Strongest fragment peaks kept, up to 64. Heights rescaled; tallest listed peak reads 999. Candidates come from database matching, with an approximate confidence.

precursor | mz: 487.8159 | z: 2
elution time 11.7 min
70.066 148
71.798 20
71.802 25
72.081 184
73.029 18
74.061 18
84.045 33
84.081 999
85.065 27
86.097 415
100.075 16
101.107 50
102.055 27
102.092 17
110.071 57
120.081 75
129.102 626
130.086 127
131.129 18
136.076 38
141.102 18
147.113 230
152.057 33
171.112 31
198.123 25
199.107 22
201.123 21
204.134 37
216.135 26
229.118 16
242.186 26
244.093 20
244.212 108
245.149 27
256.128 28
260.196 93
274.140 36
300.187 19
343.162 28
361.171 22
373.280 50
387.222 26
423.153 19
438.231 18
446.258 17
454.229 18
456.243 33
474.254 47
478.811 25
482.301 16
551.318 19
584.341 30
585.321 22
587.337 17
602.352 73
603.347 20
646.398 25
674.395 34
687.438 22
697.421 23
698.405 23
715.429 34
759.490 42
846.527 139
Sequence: VLSSSKLIK
Certainty: 0.60
Next best: ATTLSKLKL [0.35]
Measured neutral mass: 973.617 Da
Fragment matches for the first candidate: imm(V) (72.081); imm(K-NH3) (84.081); imm(L/I) (86.097); imm(K) (101.107); y1-H2O (129.102); y1-NH3 (130.086); y1 (147.113); y2-H2O (242.186); y2 (260.196); b3 (300.187); y3 (373.280); b4 (387.222); a5 (446.258); b5-H2O (456.243); b5 (474.254); p-H2O++ (478.811); b6-H2O (584.341); b6-NH3 (585.321); b6 (602.352); a7 (687.438); b7-H2O (697.421); b7-NH3 (698.405); b7 (715.429)

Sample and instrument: Sample source (organism): Homo sapiens. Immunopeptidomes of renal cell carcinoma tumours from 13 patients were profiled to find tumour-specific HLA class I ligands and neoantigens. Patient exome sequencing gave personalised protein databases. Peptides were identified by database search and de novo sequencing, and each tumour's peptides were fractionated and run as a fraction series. A protease was not used on the sample before the peptides were measured. Spectra were acquired on Q Exactive HF.